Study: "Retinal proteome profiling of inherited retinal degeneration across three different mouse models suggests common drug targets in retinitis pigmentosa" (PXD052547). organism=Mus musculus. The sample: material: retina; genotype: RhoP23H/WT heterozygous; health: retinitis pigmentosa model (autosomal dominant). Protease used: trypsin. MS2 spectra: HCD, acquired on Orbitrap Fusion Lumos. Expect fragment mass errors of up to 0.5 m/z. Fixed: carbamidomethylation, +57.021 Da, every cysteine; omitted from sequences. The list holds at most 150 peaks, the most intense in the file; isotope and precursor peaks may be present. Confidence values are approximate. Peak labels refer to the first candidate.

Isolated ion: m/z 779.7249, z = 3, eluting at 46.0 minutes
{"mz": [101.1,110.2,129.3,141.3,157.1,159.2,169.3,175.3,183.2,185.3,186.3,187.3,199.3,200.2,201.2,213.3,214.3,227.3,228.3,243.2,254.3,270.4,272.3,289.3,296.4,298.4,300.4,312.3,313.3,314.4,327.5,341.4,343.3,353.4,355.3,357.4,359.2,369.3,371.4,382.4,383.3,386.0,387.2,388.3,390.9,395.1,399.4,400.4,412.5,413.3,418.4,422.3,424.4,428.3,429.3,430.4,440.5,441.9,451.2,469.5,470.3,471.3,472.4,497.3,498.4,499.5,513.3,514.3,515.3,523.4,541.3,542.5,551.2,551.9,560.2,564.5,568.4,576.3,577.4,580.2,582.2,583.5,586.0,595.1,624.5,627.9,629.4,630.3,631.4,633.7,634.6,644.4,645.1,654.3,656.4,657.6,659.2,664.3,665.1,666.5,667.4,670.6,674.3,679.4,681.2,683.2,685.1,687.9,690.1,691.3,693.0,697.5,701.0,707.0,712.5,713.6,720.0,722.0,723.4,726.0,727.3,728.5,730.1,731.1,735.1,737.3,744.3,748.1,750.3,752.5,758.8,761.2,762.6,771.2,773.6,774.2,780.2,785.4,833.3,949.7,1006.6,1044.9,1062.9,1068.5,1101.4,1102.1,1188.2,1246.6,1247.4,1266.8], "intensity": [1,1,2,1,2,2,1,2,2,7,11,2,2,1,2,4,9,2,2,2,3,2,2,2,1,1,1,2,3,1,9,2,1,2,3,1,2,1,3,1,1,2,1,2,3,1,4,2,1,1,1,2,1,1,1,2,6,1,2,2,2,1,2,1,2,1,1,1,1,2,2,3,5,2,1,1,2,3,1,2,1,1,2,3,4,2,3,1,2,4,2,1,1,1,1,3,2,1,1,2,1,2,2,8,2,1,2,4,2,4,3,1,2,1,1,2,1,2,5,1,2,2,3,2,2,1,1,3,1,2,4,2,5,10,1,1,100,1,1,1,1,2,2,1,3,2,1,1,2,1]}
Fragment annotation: -
Leading candidate: unknown